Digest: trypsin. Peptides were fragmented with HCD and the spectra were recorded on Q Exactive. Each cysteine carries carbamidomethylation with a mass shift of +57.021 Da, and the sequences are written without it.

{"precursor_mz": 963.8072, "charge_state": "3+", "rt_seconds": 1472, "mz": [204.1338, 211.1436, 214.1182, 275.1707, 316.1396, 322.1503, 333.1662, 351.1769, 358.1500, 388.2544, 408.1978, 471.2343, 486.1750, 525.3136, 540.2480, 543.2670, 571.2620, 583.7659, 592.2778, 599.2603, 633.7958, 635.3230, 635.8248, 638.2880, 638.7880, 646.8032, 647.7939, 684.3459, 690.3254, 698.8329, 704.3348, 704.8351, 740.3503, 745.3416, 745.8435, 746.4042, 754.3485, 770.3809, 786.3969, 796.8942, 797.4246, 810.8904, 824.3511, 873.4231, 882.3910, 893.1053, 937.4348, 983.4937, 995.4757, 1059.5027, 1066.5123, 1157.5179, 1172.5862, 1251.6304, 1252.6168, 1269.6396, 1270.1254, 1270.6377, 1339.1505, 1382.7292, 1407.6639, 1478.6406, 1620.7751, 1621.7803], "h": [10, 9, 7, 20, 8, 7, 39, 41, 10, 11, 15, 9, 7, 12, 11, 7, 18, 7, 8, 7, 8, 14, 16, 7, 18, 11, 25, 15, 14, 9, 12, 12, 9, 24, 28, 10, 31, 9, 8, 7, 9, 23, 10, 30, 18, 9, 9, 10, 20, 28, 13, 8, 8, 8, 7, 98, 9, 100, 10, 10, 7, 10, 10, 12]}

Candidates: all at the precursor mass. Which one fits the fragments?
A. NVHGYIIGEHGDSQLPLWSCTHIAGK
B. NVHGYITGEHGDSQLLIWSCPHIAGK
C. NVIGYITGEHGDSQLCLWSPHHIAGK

Answer: A
Tally of matched b and y ions: 24 for A, 10 for B and 5 for C.

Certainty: 0.99
Identified fragments: 204.1338 [y2]; 211.1436 [int. LP]; 214.1182 [b2]; 275.1707 [y3]; 333.1662 [b3-H2O]; 351.1769 [b3]; 358.1500 [int. HGY]; 388.2544 [y4]; 408.1978 [b4]; 471.2343 [int. HGYI]; 486.1750 [int. SCTH]; 525.3136 [y5]; 543.2670 [a5]; 571.2620 [b5]; 635.3230 [y11 2+]; 635.8248 [y11 2+ 13C]; 638.2880 [b12-NH3 2+]; 646.8032 [b12 2+]; 684.3459 [b6]; 690.3254 [b13 2+]; 745.3416 [b14-H2O 2+]; 745.8435 [b14-H2O 2+ 13C]; 754.3485 [b14 2+]; 786.3969 [y7]; 797.4246 [b7]; 810.8904 [b15 2+]; 873.4231 [y8]; 983.4937 [b9]; 1059.5027 [y9]; 1172.5862 [y10]; 1251.6304 [y11-H2O]; 1252.6168 [y11-NH3]; 1269.6396 [y11]; 1270.1254 [y23 2+]; 1270.6377 [y11 13C]; 1382.7292 [y12]; 1620.7751 [b15]; 1621.7803 [b15 13C]